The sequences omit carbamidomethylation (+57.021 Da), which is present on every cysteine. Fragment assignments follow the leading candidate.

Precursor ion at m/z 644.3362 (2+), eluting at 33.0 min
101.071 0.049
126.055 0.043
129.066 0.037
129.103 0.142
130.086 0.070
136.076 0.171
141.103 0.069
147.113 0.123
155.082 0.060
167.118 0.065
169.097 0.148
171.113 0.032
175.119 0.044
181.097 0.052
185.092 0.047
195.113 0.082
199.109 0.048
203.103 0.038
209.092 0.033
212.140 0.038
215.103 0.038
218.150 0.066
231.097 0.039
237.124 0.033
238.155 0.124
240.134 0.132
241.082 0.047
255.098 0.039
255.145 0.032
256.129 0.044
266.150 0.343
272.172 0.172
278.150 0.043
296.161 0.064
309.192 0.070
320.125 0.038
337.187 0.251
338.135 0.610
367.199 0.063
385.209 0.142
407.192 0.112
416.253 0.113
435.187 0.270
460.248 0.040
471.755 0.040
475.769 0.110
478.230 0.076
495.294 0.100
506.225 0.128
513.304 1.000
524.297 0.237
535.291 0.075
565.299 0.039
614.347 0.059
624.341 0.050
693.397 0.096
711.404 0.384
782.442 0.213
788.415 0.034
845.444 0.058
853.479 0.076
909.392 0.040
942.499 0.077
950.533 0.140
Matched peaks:
y1 147.11
y2 218.15
y4 416.25
y5 513.30
y6 614.35
y7 711.40
y8 782.44
y9 853.48
y10 950.53
y10^2 475.77
y11^2 524.30
b2 241.08
b3 338.14
b4 435.19
b5 506.23
y1-18 129.10
y1-17 130.09
y5-18 495.29
y7-18 693.40
b3-18 320.13
a4 407.19
a5 478.23
internal-PA-28 141.10
internal-PP-28 167.12
internal-PA 169.10
internal-PT-28 171.11
internal-PT-18 181.10
internal-PP 195.11
internal-PT 199.11
internal-PAA 240.13
internal-PPA 266.15
internal-PTP-18 278.15
internal-PTP 296.16
internal-PPAA 337.19
internal-APTP 367.20
internal-PPAAPT 535.29
internal-PTPPTA 565.30
immonium Q 101.07
Peptide: (-17.03)-QEPPAAPTPPTAK
Estimated probability: 0.99
Calculated mass: 1286.6507 Da | Error: +5.6 ppm | Source protein: Cell cycle exit and neuronal differentiation 1 (CEND1, A0ABI7W5J5) | Measured neutral mass: 1286.658 Da

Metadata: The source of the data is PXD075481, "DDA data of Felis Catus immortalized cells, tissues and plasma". Biological source: Felis catus. The sample: material: brain tissue; health: healthy. Digested with trypsin. Instrument used: Q Exactive HF. Fragmentation used: HCD.